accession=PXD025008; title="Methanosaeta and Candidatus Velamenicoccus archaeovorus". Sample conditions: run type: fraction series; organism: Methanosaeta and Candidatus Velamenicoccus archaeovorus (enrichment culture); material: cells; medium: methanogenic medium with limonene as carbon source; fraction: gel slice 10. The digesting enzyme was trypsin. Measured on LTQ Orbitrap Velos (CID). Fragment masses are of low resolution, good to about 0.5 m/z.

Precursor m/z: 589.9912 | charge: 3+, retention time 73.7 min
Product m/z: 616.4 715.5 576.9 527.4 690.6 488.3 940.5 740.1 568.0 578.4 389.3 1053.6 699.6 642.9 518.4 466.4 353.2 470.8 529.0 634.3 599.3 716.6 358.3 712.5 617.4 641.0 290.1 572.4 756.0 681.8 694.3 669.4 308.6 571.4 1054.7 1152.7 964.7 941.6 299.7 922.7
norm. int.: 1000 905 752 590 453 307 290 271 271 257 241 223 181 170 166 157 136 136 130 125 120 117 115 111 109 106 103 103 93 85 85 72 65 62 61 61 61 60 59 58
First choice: EQIIDINNLVQVVDR [0.99]
Formula: C76H130N22O26
Theoretical neutral mass: 1766.9527 Da
Mass error: -0.5 ppm
Share of listed intensity explained: 89%
Backbone bonds with an ion: 11 of 14
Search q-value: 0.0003
Order not fixed by the main ion series: E1-Q2, D14-R15
Assigned peaks: 290.1 y2, 308.6 y5++, 353.2 b3-H2O, 358.3 y6++, 389.3 y3, 466.4 b4-H2O, 470.8 b8++, 488.3 y4, 518.4 b9-H2O++, 527.4 b9++, 529.0 y9++, 568.0 b10-H2O++, 571.4 a5, 576.9 b10++, 599.3 b5, 616.4 y5, 617.4 y5 isotope, 641.0 b11++, 642.9 y11++, 690.6 b12++, 699.6 y12++, 712.5 b6, 715.5 y6, 716.6 y6 isotope, 740.1 b13++, 756.0 y13++, 922.7 b8-H2O, 940.5 b8, 941.6 b8 isotope, 1053.6 b9, 1054.7 b9 isotope